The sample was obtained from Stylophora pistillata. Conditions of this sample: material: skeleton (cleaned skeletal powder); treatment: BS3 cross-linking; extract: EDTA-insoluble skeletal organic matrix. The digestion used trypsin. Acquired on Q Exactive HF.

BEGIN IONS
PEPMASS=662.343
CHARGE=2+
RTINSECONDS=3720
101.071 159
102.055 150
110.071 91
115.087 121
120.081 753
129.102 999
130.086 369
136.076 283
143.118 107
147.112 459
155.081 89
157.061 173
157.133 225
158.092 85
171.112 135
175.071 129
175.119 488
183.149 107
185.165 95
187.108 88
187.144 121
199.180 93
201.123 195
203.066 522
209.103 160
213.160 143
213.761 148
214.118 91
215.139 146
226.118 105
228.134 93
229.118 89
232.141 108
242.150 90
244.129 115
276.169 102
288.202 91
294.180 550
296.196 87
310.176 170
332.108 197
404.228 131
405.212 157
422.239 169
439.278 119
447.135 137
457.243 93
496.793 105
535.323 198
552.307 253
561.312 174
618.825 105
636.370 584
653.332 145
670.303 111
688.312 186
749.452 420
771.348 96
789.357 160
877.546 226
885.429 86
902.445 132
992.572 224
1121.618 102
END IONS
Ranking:
  SDEDKLTLQFK, probability 99%
PTMs: none | Formula: C58H94N14O21 | Intensity explained: 71% | Bonds covered: 10 of 10 | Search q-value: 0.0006 | Source protein: Contactin-associated protein-like 2 (Cntnap2, A0A2B4SVV2) | Location: 46-56 | Organism: Stylophora pistillata | Measured neutral mass: 1322.671 Da | Cleavage: one end was not made by the enzyme | Residues whose order the peaks leave open: none
Peaks accounted for: 147.112 is y1 | 294.180 is y2 | 422.239 is y3 | 535.323 is y4 | 636.370 is y5 | 749.452 is y6 | 877.546 is y7 | 439.278 is y7(2+) | 992.572 is y8 | 496.793 is y8(2+) | 1121.618 is y9 | 561.312 is y9(2+) | 618.825 is y10(2+) | 203.066 is b2 | 332.108 is b3 | 447.135 is b4 | 688.312 is b6 | 789.357 is b7 | 902.445 is b8 | 129.102 is y1-H2O | 130.086 is y1-NH3 | 276.169 is y2-H2O | 404.228 is y3-H2O | 405.212 is y3-NH3 | 310.176 is y5-NH3(2+) | 552.307 is y9-H2O(2+) | 670.303 is b6-H2O | 771.348 is b7-H2O | 175.071 is a2 | 653.332 is precursor-H2O(2+) | 187.144 is int(LT-CO) | 215.139 is int(LT) | 242.150 is int(LQ) | 244.129 is int(DK) | 101.071 is imm. Q | 102.055 is imm. E | 120.081 is imm. F